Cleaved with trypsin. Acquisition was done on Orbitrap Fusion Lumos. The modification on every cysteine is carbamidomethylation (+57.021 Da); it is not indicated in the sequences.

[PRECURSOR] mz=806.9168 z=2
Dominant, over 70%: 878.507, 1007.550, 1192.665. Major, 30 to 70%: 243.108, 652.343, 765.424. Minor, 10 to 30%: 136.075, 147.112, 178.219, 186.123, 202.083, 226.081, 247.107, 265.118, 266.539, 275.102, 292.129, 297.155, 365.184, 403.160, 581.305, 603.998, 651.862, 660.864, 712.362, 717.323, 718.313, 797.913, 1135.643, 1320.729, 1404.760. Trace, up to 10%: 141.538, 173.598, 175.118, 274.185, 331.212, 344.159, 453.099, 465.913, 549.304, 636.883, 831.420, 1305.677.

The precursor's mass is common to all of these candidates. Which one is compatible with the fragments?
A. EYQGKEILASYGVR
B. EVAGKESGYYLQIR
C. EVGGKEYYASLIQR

Which one? A, EYQGKEILASYGVR. Number of matched b and y ions: 12 for A, 1 for B and 1 for C.

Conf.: almost certain, 99%
Fragment annotation: 136.075 is immonium Y; 175.118 is y1; 186.123 is GK internal; 265.118 is a2; 274.185 is y2; 275.102 is b2-H2O; 292.129 is YQ internal; 331.212 is y3; 403.160 is b3-H2O; 581.305 is y5; 651.862 is y12-H2O++; 652.343 is y6; 660.864 is y12++; 717.323 is b6-H2O; 765.424 is y7; 797.913 is precursor-H2O++; 878.507 is y8; 1007.550 is y9; 1135.643 is y10; 1192.665 is y11; 1320.729 is y12